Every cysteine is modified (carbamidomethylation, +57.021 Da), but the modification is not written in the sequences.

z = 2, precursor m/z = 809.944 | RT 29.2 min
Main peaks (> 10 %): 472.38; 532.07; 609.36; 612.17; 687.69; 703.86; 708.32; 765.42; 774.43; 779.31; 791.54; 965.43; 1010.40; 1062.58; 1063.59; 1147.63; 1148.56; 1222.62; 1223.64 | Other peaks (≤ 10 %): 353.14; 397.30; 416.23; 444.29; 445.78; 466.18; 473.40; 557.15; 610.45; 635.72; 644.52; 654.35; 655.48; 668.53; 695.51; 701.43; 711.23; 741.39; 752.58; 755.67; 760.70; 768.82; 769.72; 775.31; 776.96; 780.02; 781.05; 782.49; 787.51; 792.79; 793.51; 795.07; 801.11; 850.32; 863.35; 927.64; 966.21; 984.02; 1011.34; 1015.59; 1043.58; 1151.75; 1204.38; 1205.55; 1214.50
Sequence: VLALCPGEAVHPSLR (firm)
Calculated monoisotopic mass: 1617.8661 Da; Matched intensity: 67%; Backbone bonds with an ion: 10 of 14; Protein: Threonine synthase, putative (Tb07.26A24.1130, Q57X55); Species: Trypanosoma brucei; Measured neutral mass: 1617.873 Da; Order taken from the database: V1-L2, P12-R15
Ion assignments: 472.38 = y4 | 609.36 = y5 | 708.32 = y6 | 779.31 = y7 | 965.43 = y9 | 1062.58 = y10 | 532.07 = y10^2+ | 1222.62 = y11 | 612.17 = y11^2+ | 668.53 = y12^2+ | 703.86 = y13^2+ | 397.30 = b4 | 557.15 = b5 | 654.35 = b6 | 711.23 = b7 | 1010.40 = b10 | 1147.63 = b11 | 1205.55 = y11-NH3 | 801.11 = prec-H2O^2+ | 473.40 = y4 13C | 610.45 = y5 13C | 1011.34 = b10 13C | 1063.59 = y10 13C | 1148.56 = b11 13C | 1223.64 = y11 13C

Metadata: Species sampled: Trypanosoma brucei. Conditions of this sample: material: cell lysate; treatment: affinity pull-down with TbUMSBP2 bait; extract: high-salt eluate, SDS-PAGE gel band, tryptic digest. The digest was prepared with trypsin. Spectra were acquired by CID fragmentation; the instrument was LTQ Orbitrap. The fragment scans are low resolution (about ±0.5 m/z).